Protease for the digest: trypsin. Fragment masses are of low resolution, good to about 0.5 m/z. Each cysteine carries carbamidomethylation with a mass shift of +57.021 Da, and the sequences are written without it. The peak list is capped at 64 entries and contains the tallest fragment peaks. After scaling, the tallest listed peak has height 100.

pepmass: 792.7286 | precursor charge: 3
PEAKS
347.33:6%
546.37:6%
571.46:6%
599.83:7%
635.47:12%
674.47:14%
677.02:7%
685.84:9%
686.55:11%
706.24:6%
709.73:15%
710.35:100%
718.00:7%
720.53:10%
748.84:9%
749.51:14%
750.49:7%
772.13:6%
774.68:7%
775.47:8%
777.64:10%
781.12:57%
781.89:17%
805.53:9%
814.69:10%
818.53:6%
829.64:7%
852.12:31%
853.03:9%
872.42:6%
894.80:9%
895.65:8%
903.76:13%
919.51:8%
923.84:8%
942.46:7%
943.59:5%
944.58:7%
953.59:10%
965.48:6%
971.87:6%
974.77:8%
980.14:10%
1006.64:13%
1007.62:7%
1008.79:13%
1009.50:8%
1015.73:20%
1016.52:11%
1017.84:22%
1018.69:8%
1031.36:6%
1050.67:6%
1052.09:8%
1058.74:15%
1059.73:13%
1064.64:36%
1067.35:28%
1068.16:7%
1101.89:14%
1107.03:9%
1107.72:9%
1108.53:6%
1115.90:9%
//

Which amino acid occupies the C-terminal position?
It is lysine (K).

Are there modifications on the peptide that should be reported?
No, none.

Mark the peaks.
y3 at 347.33 | y5 at 546.37 | y6 at 674.47 | y7 at 805.53 | y8 at 919.51 | y10 at 1107.72 | y13^2 at 718.00 | y14^2 at 774.68 | y16^2 at 903.76 | y18^2 at 1017.84 | y19^2 at 1067.35 | b5 at 571.46 | b8 at 942.46 | b10^2 at 599.83 | b11^2 at 635.47 | b12^2 at 685.84 | b15^2 at 852.12 | b17^2 at 980.14 | b18^2 at 1015.73 | b20^2 at 1115.90 | b13-H2O^2 at 720.53 | y9 or b18-H2O^2 at 1006.64 | y10 13C at 1108.53

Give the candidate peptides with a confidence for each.
DQVEVEELKQATSNMQQASLK, 0.99

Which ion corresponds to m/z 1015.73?
The peak at m/z 1015.73 belongs to b18^2, i.e. the first 18 residues (DQVEVEELKQATSNMQQA), charge 2+.

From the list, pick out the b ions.
b5, b8, b10, b11, b12, b15, b17, b18 and b20.

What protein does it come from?
Stress-70 protein, mitochondrial (CGI_10016162, K1P9D0), residues 642 to 662; number of other genes with the same peptide: 7.